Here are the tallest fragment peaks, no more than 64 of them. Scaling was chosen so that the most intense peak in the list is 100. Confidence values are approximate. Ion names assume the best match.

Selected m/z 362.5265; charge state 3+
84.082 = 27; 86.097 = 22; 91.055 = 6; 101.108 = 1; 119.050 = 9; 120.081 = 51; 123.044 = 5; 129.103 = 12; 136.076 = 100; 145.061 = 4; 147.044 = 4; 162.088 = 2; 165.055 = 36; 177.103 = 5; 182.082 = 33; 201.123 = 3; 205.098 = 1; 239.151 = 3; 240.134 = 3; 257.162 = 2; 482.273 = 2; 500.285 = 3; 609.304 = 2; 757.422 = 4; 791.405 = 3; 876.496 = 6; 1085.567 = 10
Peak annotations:
84.082 K-17 immonium
86.097 L/I immonium
101.108 a1
120.081 F immonium
136.076 Y immonium
145.061 int. SG
177.103 int. GF-28
182.082 y1
201.123 int. LS
205.098 int. GF
239.151 b2-18
240.134 b2-17
257.162 b2
482.273 b4-18
500.285 b4
757.422 b7
1085.567 precursor
Proposed sequence: KQKDLSGFY, near certain, 98%
Monoisotopic mass: 1084.5553 Da
Precursor mass error: +2.2 ppm
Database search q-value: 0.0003
Organism: Homo sapiens
Measured neutral mass: 1084.558 Da

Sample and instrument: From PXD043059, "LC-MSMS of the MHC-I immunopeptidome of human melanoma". The biological source of the sample is Homo sapiens. Conditions of this sample: extract: MHC class I immunoprecipitated peptides. Sample preparation did not include digestion with a protease. Data acquired on orbitrap.